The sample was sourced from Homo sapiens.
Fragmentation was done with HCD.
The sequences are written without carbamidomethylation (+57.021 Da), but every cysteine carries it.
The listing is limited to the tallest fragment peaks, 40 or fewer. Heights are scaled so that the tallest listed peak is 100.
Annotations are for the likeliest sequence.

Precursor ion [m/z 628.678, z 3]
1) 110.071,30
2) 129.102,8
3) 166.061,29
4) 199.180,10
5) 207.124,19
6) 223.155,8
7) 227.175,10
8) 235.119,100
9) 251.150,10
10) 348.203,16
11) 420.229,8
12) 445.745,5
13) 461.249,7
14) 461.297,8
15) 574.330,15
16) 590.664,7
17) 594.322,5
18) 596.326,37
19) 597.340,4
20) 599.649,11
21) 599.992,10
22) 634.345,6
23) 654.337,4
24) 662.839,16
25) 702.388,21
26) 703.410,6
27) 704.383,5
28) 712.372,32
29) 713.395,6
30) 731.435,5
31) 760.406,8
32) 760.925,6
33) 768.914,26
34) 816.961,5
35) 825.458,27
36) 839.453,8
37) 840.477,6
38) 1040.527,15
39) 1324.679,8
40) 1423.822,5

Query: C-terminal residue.
Arginine (R)

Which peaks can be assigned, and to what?
461.25 -> y4; 574.33 -> y5; 702.39 -> y6; 839.45 -> y7; 420.23 -> y7++; 1040.53 -> y9; 1324.68 -> y12; 662.84 -> y12++; 712.37 -> y13++; 768.91 -> y14++; 825.46 -> y15++; 596.33 -> y16+++; 235.12 -> b2; 348.20 -> b3; 760.41 -> y14-NH3++; 207.12 -> a2; 199.18 -> int(LI-CO); 223.16 -> int(HL-CO); 227.18 -> int(LI); 251.15 -> int(HL); 110.07 -> Imm-H

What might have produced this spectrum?
1) PHLIVGNISNHQLTQGR (confident)